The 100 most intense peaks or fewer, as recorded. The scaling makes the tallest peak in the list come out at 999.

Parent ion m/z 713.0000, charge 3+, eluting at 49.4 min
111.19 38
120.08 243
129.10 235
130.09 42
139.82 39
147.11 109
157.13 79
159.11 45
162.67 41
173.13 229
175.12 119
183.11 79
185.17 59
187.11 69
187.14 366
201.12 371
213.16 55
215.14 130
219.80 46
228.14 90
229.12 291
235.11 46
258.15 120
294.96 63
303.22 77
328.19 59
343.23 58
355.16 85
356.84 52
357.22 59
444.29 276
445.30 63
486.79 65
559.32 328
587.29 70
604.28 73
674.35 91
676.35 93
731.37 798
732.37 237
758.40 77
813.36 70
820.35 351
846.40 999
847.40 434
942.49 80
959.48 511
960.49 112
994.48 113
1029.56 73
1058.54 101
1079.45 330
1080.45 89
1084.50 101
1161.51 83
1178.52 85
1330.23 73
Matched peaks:
175.12	y1 +R
444.29	y4 +GVL
559.32	y5 +D
674.35	y6 +D
731.37	y7 +G
846.40	y8 +D
959.48	y9 +L
1058.54	y10 +V
820.35	b8
1079.45	b10 +MQ
1178.52	b11 +V
129.10	a2
185.17	int VL-CO
201.12	int LD-CO
213.16	int VL
228.14	int QV
229.12	int LD
328.19	int VLD
120.08	immonium F
445.30	y4 isotope
732.37	y7 isotope
847.40	y8 isotope
960.49	y9 isotope
1080.45	b10 isotope
Best candidate: VGNADFTDMQVLDGDDGVLR (0.99)
PTMs: none | Theoretical neutral mass: 2135.9793 Da | Explained intensity: 69% | Bonds covered: 9 of 19 | Organism: Homo sapiens | Measured neutral mass: 2135.978 Da | Order not fixed by the main ion series: V1-D8, M9-Q10, G17-L19

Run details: The sample was sourced from Homo sapiens. Fragmentation technique: HCD.